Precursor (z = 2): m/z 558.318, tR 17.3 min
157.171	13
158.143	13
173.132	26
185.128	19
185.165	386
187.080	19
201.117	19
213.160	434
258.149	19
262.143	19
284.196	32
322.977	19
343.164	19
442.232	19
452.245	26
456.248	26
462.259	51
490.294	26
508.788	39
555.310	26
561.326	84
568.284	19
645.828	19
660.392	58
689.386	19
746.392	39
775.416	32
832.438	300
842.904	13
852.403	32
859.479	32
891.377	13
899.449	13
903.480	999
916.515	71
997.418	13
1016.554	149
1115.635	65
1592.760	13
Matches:
  VLAGDVVSIDK (confidence 99%)
PTMs: none
Molecular formula: C49H86N12O17
Calculated monoisotopic mass: 1114.6234 Da
Cleavages seen: 8 of 10
Order not fixed by the main ion series: S8-I9, D10-K11
Peaks accounted for:
ion	m/z
y9	903.48
b2	213.16
a2	185.17
y8	832.44
y10	1016.55
y5	561.33
prec	1115.64
y6	660.39
y4	462.26
y10++	508.79
b3	284.20
y7	775.42
b6	555.31
y9++	452.25
b5	456.25
y2	262.14
int AGDV	343.16
int LA	185.13

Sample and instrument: The sample: organism: Schwanniomyces etchellsii; strain: CECT 11406; material: yeast cells. The digesting enzyme was trypsin. Tandem mass spectra were obtained on TripleTOF 6600+.